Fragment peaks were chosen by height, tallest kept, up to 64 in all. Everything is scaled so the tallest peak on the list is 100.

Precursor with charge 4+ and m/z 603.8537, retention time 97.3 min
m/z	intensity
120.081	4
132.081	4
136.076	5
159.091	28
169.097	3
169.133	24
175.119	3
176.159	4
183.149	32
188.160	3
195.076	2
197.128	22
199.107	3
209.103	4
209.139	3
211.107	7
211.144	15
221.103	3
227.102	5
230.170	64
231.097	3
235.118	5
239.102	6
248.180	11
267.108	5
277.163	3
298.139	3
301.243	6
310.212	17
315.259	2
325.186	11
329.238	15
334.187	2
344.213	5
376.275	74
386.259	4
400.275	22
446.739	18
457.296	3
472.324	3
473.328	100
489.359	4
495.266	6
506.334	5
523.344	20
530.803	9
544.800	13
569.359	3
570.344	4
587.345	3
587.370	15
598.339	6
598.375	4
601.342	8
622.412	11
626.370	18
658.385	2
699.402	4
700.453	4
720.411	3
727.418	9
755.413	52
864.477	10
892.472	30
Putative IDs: {"(tmt)-VAPEEHPVLLTEAPLNPK(tmt)": 0.90, "(tmt)-VAPEEHPVLLTEAPINPK(tmt)": 0.10}
The I/L forms fit the peaks equally well.
Modified residues: a TMT 6/10/11-plex tag on the N-terminus and a TMT 6/10/11-plex tag on K18; Cleavages seen: 12 of 17
Interpreted peaks under the best match:
ion	m/z
AP internal	169.10
PV-CO internal	169.13
PL-CO internal	183.15
PV internal	197.13
PE-CO internal	199.11
PL internal	211.14
PE internal	227.10
tag ion	230.17
TE internal	231.10
HP internal	235.12
EH internal	267.11
APE internal	298.14
a(1)	301.24
PVL internal	310.21
PLN internal	325.19
b(1)	329.24
HPV internal	334.19
y(1)	376.28
b(2)	400.28
b(6)^2	446.74
y(2)	473.33
b(7)^2	495.27
b(8)^2	544.80
y(3)-H2O	569.36
y(3)-NH3	570.34
y(3)	587.37
a(4)	598.38
b(9)^2	601.34
b(4)	626.37
b(11)-H2O^2	699.40
y(4)	700.45
a(5)	727.42
b(5)	755.41
a(6)	864.48
b(6)	892.47

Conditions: Digested with trypsin. Which instrument and fragmentation? Q Exactive and HCD.